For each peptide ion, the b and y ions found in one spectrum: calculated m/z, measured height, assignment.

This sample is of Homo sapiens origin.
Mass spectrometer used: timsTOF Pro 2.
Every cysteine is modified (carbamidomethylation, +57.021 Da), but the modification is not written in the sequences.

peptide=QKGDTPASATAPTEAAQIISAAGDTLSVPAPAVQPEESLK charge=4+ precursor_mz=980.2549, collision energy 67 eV
[
'257.16': 22 b_2
'260.20': 28 y_2
'314.16': 24 b_6++
'347.23': 24 y_3
'428.71': 27 b_9++
'429.21': 13 b_4
'465.25': 15 y_8++
'476.27': 24 y_4
'479.24': 16 b_10++
'514.75': 28 b_11++
'530.26': 7 b_5
'549.30': 33 y_10++
'563.28': 34 b_12++
'584.81': 23 y_11++
'605.31': 18 y_5
'627.31': 22 b_6
'633.34': 20 y_12++
'678.33': 38 b_14++
'682.87': 20 y_13++
'698.35': 9 b_7
'702.37': 100 y_6
'713.84': 30 b_15++
'726.39': 35 y_14++
'749.36': 17 b_16++
'785.38': 18 b_8
'813.39': 33 b_17++
'830.43': 27 y_7
'856.42': 3 b_9
'869.93': 77 b_18++
'926.48': 22 b_19++
'929.49': 29 y_8
'957.46': 13 b_10
'1000.53': 14 y_9
'1005.51': 24 b_21++
'1028.50': 50 b_11
'1041.03': 12 b_22++
'1090.58': 12 y_22++
'1097.58': 32 y_10
'1125.55': 3 b_12
'1127.05': 14 b_24++
'1168.62': 26 y_11
'1177.58': 4 b_25++
'1234.12': 9 b_26++
'1265.67': 59 y_12
'1277.64': 7 b_27++
'1327.17': 8 b_28++
'1355.64': 7 b_14
'1364.74': 8 y_13
'1426.68': 13 b_15
'1451.77': 3 y_14
'1497.72': 16 b_16
'1608.82': 9 b_34++
'1625.78': 4 b_17
'1721.87': 12 b_36++
'1738.86': 3 b_18
'1837.95': 13 y_18
'1851.94': 8 b_19
]

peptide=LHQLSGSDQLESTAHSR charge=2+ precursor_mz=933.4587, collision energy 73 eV
[
'251.15': 34 b_2
'379.21': 100 b_3
'399.21': 60 y_3
'470.25': 32 y_4
'571.29': 51 y_5
'579.32': 25 b_5
'658.33': 92 y_6
'787.37': 37 y_7
'838.41': 49 b_8
'900.45': 40 y_8
'1028.51': 45 y_9
'1079.55': 29 b_10
'1230.57': 56 y_11
'1374.62': 76 y_13
'1487.71': 62 y_14
'1604.77': 22 b_15
]

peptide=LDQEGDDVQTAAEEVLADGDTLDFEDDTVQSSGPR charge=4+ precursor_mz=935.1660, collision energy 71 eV
[
'175.12': 43 y_1
'229.12': 60 b_2
'272.17': 35 y_2
'329.19': 100 y_3
'357.18': 34 b_3
'416.22': 40 y_8++
'416.23': 25 y_4
'486.22': 28 b_4
'503.26': 40 y_5
'543.24': 50 b_5
'631.32': 46 y_6
'658.27': 34 b_6
'730.38': 62 y_7
'773.29': 19 b_7
'831.43': 19 y_8
'872.36': 32 b_8
'946.46': 34 y_9
'1000.42': 24 b_9
'1061.49': 34 y_10
'1069.48': 44 y_20++
'1101.47': 35 b_10
'1172.51': 28 b_11
'1190.53': 33 y_11
'1243.54': 40 b_12
'1337.60': 46 y_12
'1372.59': 22 b_13
'1433.65': 13 y_27++
'1452.62': 30 y_13
'1501.63': 22 b_14
'1600.70': 23 b_15
'1781.78': 15 y_16
'1838.80': 34 y_17
]

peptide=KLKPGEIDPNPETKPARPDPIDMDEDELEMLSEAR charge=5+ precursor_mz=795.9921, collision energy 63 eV
[
'242.19': 35 b_2
'246.16': 47 y_2
'370.28': 29 b_3
'375.20': 32 y_3
'441.26': 38 b_8++
'462.23': 79 y_4
'489.78': 32 b_9++
'524.36': 32 b_5
'546.81': 41 b_10++
'575.31': 100 y_5
'653.40': 37 b_6
'659.85': 44 b_12++
'706.36': 41 y_6
'710.38': 29 b_13++
'766.48': 31 b_7
'774.43': 31 b_14++
'784.33': 13 y_13++
'822.95': 6 b_15++
'835.40': 45 y_7
'858.47': 36 b_16++
'881.51': 44 b_8
'948.48': 28 y_8
'978.56': 29 b_9
'1042.56': 38 b_19++
'1077.52': 26 y_9
'1092.60': 17 b_10
'1215.05': 48 y_21++
'1318.70': 15 b_12
'1394.14': 20 y_24++
'1419.75': 18 b_13
'1514.73': 21 b_27++
'1548.22': 31 y_27++
'1682.69': 5 y_14
]

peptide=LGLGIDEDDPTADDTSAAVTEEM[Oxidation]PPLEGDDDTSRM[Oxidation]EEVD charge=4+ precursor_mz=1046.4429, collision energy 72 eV
[
'233.11': 32 y_2
'284.20': 21 b_3
'341.22': 79 b_4
'454.30': 48 b_5
'549.22': 26 y_9++
'569.33': 38 b_6
'638.23': 27 y_5
'698.37': 25 b_7
'794.33': 22 y_6
'813.40': 41 b_8
'862.35': 39 y_15++
'881.37': 31 y_7
'910.88': 100 y_16++
'928.43': 44 b_9
'982.41': 26 y_8
'984.40': 37 y_17++
'1025.48': 12 b_10
'1048.92': 38 y_18++
'1097.44': 34 y_9
'1113.44': 44 y_19++
'1126.53': 63 b_11
'1163.96': 19 y_20++
'1197.56': 32 b_12
'1212.47': 28 y_10
'1213.50': 30 y_21++
'1249.02': 31 y_22++
'1284.53': 34 y_23++
'1312.59': 25 b_13
'1327.50': 18 y_11
'1328.05': 23 y_24++
'1378.57': 12 y_25++
'1384.52': 21 y_12
'1427.62': 18 b_14
'1513.56': 13 y_13
'1528.66': 14 b_15
'1615.70': 10 b_16
'1626.64': 10 y_14
'1686.73': 17 b_17
'1723.70': 5 y_15
'1757.77': 18 b_18
'1820.75': 19 y_16
'1856.84': 12 b_19
]

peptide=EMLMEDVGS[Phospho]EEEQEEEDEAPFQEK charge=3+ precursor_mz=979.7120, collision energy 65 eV
[
'261.09': 89 b_2
'276.16': 43 y_2
'324.67': 46 y_5++
'374.17': 28 b_3
'404.21': 45 y_3
'505.21': 38 b_4
'546.75': 36 y_9++
'551.28': 28 y_4
'634.26': 12 b_5
'648.34': 100 y_5
'719.37': 64 y_6
'749.28': 27 b_6
'848.35': 24 b_7
'848.41': 55 y_7
'868.86': 49 y_14++
'905.37': 35 b_8
'933.38': 34 y_15++
'963.44': 24 y_8
'1045.39': 39 y_17++
'1092.48': 36 y_9
'1152.44': 22 y_19++
'1221.53': 28 y_10
'1330.46': 5 b_11
'1350.57': 22 y_11
'1459.50': 25 b_12
'1478.63': 18 y_12
'1587.56': 23 b_13
'1607.67': 5 y_13
'1716.60': 5 b_14
'1845.64': 16 b_15
]

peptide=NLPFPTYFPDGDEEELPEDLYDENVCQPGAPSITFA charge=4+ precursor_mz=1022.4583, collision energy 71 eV
[
'237.12': 100 y_2
'325.19': 81 b_3
'451.26': 73 y_4
'472.26': 67 b_4
'569.31': 64 b_5
'635.34': 79 y_6
'670.36': 12 b_6
'763.40': 41 y_8
'833.42': 75 b_7
'860.45': 97 y_9
'980.49': 64 b_8
'1148.54': 52 y_11
'1364.62': 26 b_12
'1493.66': 26 b_13
'1622.70': 53 b_14
'1751.74': 66 b_15
'1864.83': 67 b_16
]

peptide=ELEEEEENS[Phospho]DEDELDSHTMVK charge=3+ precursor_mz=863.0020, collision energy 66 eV
[
'243.13': 43 b_2
'246.18': 89 y_2
'372.18': 49 b_3
'377.22': 80 y_3
'478.27': 70 y_4
'501.22': 41 b_4
'530.26': 61 y_9++
'587.77': 53 y_10++
'615.33': 47 y_5
'630.26': 100 b_5
'702.36': 59 y_6
'759.30': 40 b_6
'793.31': 46 y_13++
'817.39': 18 y_7
'850.33': 61 y_14++
'888.35': 39 b_7
'914.85': 33 y_15++
'930.47': 33 y_8
'979.37': 42 y_16++
'1002.39': 35 b_8
'1043.89': 46 y_17++
'1055.37': 23 b_17++
'1059.51': 67 y_9
'1108.41': 44 y_18++
'1174.54': 39 y_10
'1303.58': 29 y_11
'1418.61': 29 y_12
'1585.61': 14 y_13
'1770.61': 20 b_14
'1957.74': 20 y_16
]

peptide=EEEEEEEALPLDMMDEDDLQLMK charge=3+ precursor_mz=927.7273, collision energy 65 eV
[
'259.09': 31 b_2
'260.15': 100 y_4++
'278.15': 21 y_2
'388.14': 24 b_3
'391.24': 48 y_3
'517.18': 69 b_4
'519.30': 57 y_4
'632.38': 23 y_5
'646.22': 42 b_5
'747.41': 45 y_6
'775.26': 56 b_6
'847.38': 94 y_14++
'903.92': 36 y_15++
'904.31': 59 b_7
'975.34': 37 b_8
'991.48': 62 y_8
'1088.43': 31 b_9
'1106.50': 61 y_9
'1185.48': 17 b_10
'1237.54': 62 y_10
'1413.59': 27 b_12
'1483.61': 18 y_12
'1693.75': 18 y_14
]